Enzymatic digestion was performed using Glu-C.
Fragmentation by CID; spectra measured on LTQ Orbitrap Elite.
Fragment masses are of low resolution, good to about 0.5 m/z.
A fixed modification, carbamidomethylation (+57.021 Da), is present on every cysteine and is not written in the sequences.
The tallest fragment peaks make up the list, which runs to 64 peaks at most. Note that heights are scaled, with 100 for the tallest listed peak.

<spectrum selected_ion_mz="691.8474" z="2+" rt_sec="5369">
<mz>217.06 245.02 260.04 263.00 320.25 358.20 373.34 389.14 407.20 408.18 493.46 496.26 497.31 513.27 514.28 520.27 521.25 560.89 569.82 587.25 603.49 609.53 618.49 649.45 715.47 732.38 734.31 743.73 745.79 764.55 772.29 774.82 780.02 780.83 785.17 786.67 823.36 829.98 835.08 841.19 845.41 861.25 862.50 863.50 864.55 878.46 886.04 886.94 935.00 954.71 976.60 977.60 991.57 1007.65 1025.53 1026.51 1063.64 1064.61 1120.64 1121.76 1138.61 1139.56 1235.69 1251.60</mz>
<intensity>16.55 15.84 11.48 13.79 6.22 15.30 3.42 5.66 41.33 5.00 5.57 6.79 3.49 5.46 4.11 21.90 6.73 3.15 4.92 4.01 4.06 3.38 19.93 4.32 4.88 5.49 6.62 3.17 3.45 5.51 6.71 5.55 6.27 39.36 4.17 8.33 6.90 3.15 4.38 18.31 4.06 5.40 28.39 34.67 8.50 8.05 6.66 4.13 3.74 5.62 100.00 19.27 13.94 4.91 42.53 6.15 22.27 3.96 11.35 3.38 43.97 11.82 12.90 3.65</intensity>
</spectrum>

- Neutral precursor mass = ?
  Neutral mass: 1381.680 Da; formula: (m/z − 1.00728) × 2.

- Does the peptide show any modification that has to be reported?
  No.

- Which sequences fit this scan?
  MLLYKDVISGDE (confidence 0.99)

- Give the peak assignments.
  [(217.06, "a2"), (245.02, "y2-H2O or b2"), (263.00, "y2"), (320.25, "y3"), (358.20, "b3"), (389.14, "y4-H2O"), (407.20, "y4"), (408.18, "y4 isotope"), (493.46, "a4"), (513.27, "y9++"), (520.27, "y5"), (569.82, "y10++"), (618.49, "b11++"), (649.45, "b5"), (734.31, "y7"), (764.55, "b6"), (862.50, "y8"), (863.50, "b7"), (864.55, "b7 isotope"), (976.60, "b8"), (977.60, "b8 isotope"), (1025.53, "y9"), (1026.51, "y9 isotope"), (1063.64, "b9"), (1064.61, "b9 isotope"), (1120.64, "b10"), (1121.76, "b10 isotope"), (1138.61, "y10"), (1139.56, "y10 isotope"), (1235.69, "b11"), (1251.60, "y11")]

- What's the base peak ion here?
  m/z 976.60 is assigned as b8, that is, the first 8 residues (MLLYKDVI), charge 1+.

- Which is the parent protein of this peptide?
  Translationally-controlled tumor protein homolog (p23fy, Q10344), residues 1 to 12.

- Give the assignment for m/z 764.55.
  Identity of m/z 764.55: b6 - the first 6 residues (MLLYKD), charge 1+.

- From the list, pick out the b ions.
  b3, b5, b6, b7, b8, b9, b10 and b11.